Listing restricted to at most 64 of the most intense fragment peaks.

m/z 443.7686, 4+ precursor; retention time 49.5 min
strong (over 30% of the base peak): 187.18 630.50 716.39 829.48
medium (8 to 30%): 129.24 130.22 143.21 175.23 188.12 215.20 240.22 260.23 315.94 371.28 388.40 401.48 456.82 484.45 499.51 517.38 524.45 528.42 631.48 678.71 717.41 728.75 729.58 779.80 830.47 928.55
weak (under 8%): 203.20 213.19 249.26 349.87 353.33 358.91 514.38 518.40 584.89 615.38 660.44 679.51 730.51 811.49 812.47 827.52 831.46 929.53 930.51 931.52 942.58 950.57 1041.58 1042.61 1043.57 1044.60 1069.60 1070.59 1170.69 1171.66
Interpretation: TLTTLREDLVLEKLK [99%]
Precursor error: -0.1 ppm | Matched intensity: 52% | Precursor neutral mass: 1771.045 Da | Order taken from the database: T1-L2, L5-D8, L14-K15
Assigned peaks: y1-H2O (129.24); a2 (187.18); b2 (215.20); y2 (260.23); y5 2+ (315.94); y3-NH3 (371.28); y3 (388.40); b8-H2O 2+ (456.82); y4 (517.38); y4 isotope (518.40); y5 (630.50); y5 isotope (631.48); y11 2+ (678.71); y6 (729.58); y6 isotope (730.51); y13 2+ (779.80); b8 (930.51); b8 isotope (931.52); b9 (1043.57); b9 isotope (1044.60)

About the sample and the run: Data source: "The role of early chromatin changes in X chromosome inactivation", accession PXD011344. organism=Mus musculus. Experimental condition: strain: TX1072 female embryonic stem cell line or derived clone; material: embryonic stem cell nuclear extract; extract: anti-FLAG immunoprecipitation, on-bead digest. The digest was prepared with trypsin. Tandem mass spectra were obtained on Orbitrap Fusion by means of HCD fragmentation. MS2 resolution: low (0.5 m/z tolerance).